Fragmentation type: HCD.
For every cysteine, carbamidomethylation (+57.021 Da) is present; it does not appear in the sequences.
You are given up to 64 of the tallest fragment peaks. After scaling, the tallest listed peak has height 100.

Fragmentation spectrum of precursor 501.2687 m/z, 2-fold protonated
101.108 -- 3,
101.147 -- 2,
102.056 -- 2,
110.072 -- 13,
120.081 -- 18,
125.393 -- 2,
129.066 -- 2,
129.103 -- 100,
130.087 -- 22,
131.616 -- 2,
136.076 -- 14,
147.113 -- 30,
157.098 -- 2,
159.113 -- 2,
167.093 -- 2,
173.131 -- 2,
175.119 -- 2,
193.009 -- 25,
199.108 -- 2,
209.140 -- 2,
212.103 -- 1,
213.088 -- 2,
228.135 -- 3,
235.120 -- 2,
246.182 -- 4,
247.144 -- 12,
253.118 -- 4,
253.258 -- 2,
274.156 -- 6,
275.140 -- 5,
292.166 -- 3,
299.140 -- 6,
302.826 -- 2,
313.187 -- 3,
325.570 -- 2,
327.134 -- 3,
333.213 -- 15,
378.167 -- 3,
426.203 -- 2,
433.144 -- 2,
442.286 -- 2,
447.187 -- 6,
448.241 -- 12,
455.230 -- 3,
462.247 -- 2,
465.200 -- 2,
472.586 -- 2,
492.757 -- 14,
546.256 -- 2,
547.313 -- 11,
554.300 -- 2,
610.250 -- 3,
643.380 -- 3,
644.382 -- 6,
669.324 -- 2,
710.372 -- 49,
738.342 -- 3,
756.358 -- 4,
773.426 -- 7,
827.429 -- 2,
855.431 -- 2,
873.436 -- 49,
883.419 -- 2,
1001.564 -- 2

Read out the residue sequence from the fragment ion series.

With m/z 501.2687 and charge 2+, the precursor has a neutral mass of 1000.523 Da.

y series, reading in from the C-terminus, initial value water plus a proton (19.018):
y1 147.113: +128.095 = K
y2 246.182: +99.069 = V
y3 333.213: +87.031 = S
y4 448.241: +115.028 = D
y5 547.313: +99.072 = V
y6 710.372: +163.059 = Y
y7 873.436: +163.064 = Y
From the last y ion up to MH+: 128.09 = K

b ions: N-terminus first, starting mass one proton (1.007):
b2 292.166: +291.159 = a gap that could be K + Y
b3 455.230: +163.064 = Y
b4 554.300: +99.070 = V
b5 669.324: +115.024 = D
b6 756.358: +87.034 = S
b7 855.431: +99.073 = V
Gap between the last b ion and the whole peptide (MH+, less water): 128.09 = K

The sequence assigned to this spectrum is KYYVDSVK, and its computed mass is 1000.523 Da.

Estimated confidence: near certain, 99%
Fragment annotation: a1 101.108; y1-H2O 129.103; y1-NH3 130.087; Imm-Y 136.076; y1 147.113; y2 246.182; y5^2+ 274.156; b2-NH3 275.140; b2 292.166; YY-CO internal 299.140; YY internal 327.134; y3 333.213; YVD internal 378.167; YYV internal 426.203; y4 448.241; b3 455.230; YVDS internal 465.200; parent-NH3^2+ 492.757; y5 547.313; b4 554.300; b5 669.324; y6 710.372; b6-H2O 738.342; b6 756.358; a7 827.429; b7 855.431; y7 873.436